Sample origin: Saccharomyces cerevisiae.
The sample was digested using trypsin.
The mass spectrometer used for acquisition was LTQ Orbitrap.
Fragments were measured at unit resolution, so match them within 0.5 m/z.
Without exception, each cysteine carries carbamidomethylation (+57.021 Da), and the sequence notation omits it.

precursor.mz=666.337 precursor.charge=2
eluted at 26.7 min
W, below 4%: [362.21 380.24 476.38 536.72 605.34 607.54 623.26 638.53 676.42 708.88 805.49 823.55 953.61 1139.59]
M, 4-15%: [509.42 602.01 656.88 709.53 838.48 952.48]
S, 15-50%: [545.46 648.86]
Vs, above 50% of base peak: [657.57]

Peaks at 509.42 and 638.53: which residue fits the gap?
The spacing comes out at 129.11. That corresponds to glutamate (E), residue mass 129.04.

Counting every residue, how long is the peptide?
Residue count: 11.

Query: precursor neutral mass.
From (m/z − 1.00728) × 2 we get 1330.659 Da.

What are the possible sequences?
EIHNEAESQLR(+6)
ID confidence: very high, 99%

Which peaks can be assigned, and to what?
{"362.21": "b(3)-H2O", "380.24": "b(3)", "509.42": "y(4)", "545.46": "y(9)²⁺", "602.01": "y(10)²⁺", "605.34": "b(5)-H2O", "623.26": "b(5)", "638.53": "y(5)", "657.57": "precursor-H2O²⁺", "676.42": "b(6)-H2O", "709.53": "y(6)", "805.49": "b(7)-H2O", "838.48": "y(7)", "952.48": "y(8)", "953.61": "y(8) isotope"}

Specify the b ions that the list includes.
b3 and b5.

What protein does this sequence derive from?
Fatty acid synthase subunit alpha (FAS2, P19097), residues 1492 to 1502.

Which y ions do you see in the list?
y4, y5, y6, y7, y8, y9 and y10.